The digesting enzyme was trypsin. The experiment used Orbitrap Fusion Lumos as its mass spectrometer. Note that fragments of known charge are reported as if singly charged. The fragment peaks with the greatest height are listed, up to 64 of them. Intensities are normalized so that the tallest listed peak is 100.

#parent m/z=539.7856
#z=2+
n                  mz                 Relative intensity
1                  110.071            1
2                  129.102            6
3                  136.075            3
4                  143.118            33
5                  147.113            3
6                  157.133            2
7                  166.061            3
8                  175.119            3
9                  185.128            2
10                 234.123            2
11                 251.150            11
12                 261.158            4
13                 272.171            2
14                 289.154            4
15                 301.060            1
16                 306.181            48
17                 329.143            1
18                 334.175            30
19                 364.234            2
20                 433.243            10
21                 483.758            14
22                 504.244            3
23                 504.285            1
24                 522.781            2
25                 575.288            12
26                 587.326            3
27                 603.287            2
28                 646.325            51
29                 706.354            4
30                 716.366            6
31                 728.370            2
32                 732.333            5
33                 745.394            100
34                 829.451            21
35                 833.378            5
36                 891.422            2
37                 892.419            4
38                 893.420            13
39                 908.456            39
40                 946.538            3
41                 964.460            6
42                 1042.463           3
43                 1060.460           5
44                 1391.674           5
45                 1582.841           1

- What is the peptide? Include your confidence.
  [Carbamidomethyl]-IYVAANSGAR - 85%; else other - 15%

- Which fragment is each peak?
  136.075 Y immonium, 143.118 a1, 175.119 y1, 306.181 a2, 334.175 b2, 433.243 b3, 504.285 b4, 575.288 y6, 646.325 y7, 728.370 y8-NH3, 745.394 y8, 891.422 y9-NH3, 908.456 y9

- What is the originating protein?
  Acetyl-CoA carboxylase 1 (Acaca, Q5SWU9), residues 1713 to 1722.

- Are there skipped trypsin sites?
  There are none.